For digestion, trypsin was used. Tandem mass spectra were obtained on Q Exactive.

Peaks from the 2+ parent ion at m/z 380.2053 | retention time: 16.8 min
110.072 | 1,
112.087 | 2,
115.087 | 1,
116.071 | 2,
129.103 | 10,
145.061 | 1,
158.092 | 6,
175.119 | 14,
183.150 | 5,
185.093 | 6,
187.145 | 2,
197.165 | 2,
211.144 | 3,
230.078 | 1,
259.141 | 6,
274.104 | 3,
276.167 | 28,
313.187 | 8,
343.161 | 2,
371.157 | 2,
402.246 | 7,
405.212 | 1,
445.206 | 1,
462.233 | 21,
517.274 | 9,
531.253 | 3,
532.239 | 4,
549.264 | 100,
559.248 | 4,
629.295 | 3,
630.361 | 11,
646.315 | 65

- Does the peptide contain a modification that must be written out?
  The answer is no.

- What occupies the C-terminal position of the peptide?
  Residue: arginine (R).

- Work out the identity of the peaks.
  549.264: y5
646.315: y6
276.167: y2
462.233: y4
175.119: y1
259.141: y2-NH3
185.093: PS internal
158.092: y1-NH3
183.150: a2
532.239: y5-NH3
531.253: y5-H2O
274.104: SGE internal
629.295: y6-NH3
211.144: b2
112.087: immonium R-NH3
371.157: PSGE internal
405.212: y3
145.061: SG internal
445.206: y4-NH3

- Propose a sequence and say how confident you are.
  * LPSGETR (confidence 99%)